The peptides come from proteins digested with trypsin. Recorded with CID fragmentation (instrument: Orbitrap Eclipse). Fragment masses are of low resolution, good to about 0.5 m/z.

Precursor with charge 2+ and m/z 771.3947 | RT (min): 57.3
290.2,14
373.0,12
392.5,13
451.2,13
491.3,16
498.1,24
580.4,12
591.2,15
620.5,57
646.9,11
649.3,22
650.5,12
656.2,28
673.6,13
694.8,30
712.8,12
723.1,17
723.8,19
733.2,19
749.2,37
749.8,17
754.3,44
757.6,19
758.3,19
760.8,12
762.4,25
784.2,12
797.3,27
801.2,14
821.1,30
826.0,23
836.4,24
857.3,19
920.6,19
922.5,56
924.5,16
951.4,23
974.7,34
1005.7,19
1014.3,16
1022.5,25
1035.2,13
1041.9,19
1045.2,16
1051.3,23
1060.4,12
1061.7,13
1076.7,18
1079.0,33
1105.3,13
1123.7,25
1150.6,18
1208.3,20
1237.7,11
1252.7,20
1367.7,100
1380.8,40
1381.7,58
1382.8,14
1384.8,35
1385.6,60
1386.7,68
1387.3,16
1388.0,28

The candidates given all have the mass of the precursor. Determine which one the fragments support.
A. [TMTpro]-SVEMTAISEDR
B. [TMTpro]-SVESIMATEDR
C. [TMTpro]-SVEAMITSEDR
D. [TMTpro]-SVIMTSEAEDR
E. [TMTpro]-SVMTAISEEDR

Option: B; peptide: [TMTpro]-SVESIMATEDR.

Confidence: secure, 99%
Peak annotations:
290.2	y2
591.2	y5
922.5	y8
1051.3	y9
1150.6	y10
392.5	b1
491.3	b2
620.5	b3
951.4	b6
1022.5	b7
1123.7	b8
1252.7	b9
1367.7	b10
762.4	precursor-H2O++